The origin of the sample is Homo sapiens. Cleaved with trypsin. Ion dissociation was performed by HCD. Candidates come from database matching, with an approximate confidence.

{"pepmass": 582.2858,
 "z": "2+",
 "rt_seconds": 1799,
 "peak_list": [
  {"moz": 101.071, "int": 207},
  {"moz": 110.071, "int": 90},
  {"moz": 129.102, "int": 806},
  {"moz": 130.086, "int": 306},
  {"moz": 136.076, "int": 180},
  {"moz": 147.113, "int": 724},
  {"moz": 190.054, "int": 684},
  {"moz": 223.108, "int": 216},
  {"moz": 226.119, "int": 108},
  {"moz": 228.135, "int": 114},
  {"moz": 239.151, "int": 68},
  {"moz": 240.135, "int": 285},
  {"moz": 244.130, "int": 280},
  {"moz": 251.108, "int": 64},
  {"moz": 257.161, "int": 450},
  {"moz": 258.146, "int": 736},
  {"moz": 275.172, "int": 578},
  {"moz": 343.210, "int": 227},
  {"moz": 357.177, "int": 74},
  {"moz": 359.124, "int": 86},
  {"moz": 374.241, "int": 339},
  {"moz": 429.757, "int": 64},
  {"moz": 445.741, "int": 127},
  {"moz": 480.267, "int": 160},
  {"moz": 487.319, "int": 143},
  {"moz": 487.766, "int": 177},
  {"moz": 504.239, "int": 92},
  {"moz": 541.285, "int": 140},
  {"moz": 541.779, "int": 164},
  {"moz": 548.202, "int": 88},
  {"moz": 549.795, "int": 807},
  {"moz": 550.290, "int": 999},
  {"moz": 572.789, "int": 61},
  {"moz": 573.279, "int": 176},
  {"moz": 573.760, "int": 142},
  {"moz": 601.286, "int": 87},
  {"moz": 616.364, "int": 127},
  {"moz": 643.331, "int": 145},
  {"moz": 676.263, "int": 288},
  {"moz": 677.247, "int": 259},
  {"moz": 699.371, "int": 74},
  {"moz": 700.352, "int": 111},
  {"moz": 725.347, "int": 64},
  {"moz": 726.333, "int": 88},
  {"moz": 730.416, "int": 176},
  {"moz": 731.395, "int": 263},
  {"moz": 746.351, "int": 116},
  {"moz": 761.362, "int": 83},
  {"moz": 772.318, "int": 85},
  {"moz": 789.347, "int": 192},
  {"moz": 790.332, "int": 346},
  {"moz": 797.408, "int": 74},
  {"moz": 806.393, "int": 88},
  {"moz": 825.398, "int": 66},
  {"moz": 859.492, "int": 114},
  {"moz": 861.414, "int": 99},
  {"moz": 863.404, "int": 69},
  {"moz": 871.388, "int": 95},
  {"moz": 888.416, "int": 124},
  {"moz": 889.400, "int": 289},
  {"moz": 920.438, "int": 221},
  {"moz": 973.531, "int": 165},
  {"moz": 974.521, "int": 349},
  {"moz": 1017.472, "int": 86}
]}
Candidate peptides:
1) (carb)-M(ox)DKNELVQK, 99%
Calculated monoisotopic mass: 1162.5652 Da; Precursor mass error: -7.0 ppm; Matched intensity: 51%; Observed mass: 1162.557 Da
Assignments:
precursor-CH4SO++	550.290
y1-H2O	129.102
y2-NH3	258.146
y1	147.113
y2	275.172
y2-H2O	257.161
b6	790.332
y3	374.241
y1-NH3	130.086
b7	889.400
b5	677.247
imm(Q)	101.071
precursor-H2O++	573.279
y6	730.416
y8	973.531
y4	487.319
y5	616.364
a7	861.414
b7-H2O	871.388
b8	1017.472
b6-H2O	772.318
int(NEL)	357.177
y7++	429.757